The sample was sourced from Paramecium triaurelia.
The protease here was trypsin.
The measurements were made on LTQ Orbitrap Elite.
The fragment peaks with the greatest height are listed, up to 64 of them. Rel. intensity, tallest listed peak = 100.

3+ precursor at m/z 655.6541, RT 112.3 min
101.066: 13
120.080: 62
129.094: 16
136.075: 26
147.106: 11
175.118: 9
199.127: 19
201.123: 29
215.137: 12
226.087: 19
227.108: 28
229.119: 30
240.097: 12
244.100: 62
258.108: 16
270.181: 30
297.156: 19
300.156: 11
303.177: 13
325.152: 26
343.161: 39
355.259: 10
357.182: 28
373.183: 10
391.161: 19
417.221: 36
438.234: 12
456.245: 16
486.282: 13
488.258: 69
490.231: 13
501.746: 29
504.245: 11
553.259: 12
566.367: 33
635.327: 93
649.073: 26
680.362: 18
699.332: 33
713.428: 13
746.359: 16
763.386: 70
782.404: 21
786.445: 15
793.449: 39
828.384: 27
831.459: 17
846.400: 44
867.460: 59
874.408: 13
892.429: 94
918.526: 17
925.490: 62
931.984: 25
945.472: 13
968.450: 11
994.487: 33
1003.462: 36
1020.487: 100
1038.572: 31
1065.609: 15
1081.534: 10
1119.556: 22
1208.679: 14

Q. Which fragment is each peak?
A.
175.118 y1 +R
303.177 y2 +Q
417.221 y3 +N
488.258 y4 +A
635.327 y5 +F
763.386 y6 +Q
892.429 y7 +E
1020.487 y8 +Q
1119.556 y9 +V
343.161 b3 +ENV
456.245 b4 +I
699.332 b6 +DQ
846.400 b7 +F
945.472 b8 +V
746.359 y6-NH3
1003.462 y8-NH3
501.746 y8-H2O 2+
325.152 b3-H2O
438.234 b4-H2O
553.259 b5-H2O
828.384 b7-H2O
201.123 internal ID-CO
229.119 internal ID
240.097 internal QE-H2O
258.108 internal QE
391.161 internal DQF
490.231 internal DQFV
504.245 internal IDQF
120.080 Imm-F

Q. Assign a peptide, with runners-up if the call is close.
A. ENVIDQFVQEQFANQR
ID confidence: high, 99%